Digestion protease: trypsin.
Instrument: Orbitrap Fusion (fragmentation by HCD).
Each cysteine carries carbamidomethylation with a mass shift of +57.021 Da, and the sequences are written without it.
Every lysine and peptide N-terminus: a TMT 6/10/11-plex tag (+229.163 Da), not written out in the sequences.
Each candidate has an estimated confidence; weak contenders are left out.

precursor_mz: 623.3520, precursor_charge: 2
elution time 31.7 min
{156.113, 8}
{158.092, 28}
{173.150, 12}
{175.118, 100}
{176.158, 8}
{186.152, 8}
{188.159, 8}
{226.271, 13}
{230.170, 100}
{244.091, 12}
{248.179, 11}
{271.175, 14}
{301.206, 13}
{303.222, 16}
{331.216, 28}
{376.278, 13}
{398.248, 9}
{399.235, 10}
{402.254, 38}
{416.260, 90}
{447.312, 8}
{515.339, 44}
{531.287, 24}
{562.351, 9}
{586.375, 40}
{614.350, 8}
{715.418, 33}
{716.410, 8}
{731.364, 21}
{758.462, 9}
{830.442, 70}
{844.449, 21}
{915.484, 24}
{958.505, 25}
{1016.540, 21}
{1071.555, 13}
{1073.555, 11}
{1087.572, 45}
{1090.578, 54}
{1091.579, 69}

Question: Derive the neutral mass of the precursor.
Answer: The expression (m/z − 1.00728) × 2 evaluates to 1244.689 Da.

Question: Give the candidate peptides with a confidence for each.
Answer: TALAEDQLR (confidence 99%)

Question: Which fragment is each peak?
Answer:
ion	m/z
y1	175.12
y3	416.26
y4	531.29
y6	731.36
y7	844.45
y8	915.48
b1	331.22
b2	402.25
b3	515.34
b4	586.38
b5	715.42
b6	830.44
b7	958.51
y1-NH3	158.09
y2-NH3	271.18
y3-H2O	398.25
y3-NH3	399.24
a1	303.22
prec-H2O²⁺	614.35
internal DQ	244.09
whole tag	230.17

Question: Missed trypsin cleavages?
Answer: Count: 0.

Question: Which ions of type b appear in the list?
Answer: b1, b2, b3, b4, b5, b6 and b7.